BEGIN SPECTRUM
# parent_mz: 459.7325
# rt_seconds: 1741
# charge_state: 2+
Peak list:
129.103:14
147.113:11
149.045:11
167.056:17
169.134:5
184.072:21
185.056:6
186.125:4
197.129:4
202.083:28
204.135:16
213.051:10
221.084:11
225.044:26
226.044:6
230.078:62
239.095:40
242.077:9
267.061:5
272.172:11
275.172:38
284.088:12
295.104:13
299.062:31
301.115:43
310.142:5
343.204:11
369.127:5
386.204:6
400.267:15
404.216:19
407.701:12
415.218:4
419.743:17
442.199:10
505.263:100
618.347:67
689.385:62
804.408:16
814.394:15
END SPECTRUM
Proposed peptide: NDAITEAGK 0.99
Mods: none
Monoisotopic mass: 917.4454 Da
Error: +5.5 ppm
Bonds covered: 8 of 8
Protein's organism: Homo sapiens
Neutral mass: 917.450 Da
Peak identities: 129.103: y1-H2O | 147.113: y1 | 186.125: y2-H2O | 202.083: a2 | 204.135: y2 | 213.051: b2-NH3 | 230.078: b2 | 275.172: y3 | 284.088: b3-NH3 | 301.115: b3 | 386.204: y4-H2O | 404.216: y4 | 415.218: int. AITE | 505.263: y5 | 618.347: y6 | 689.385: y7 | 804.408: y8

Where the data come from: Taxonomy: Homo sapiens. Fragmentation: HCD.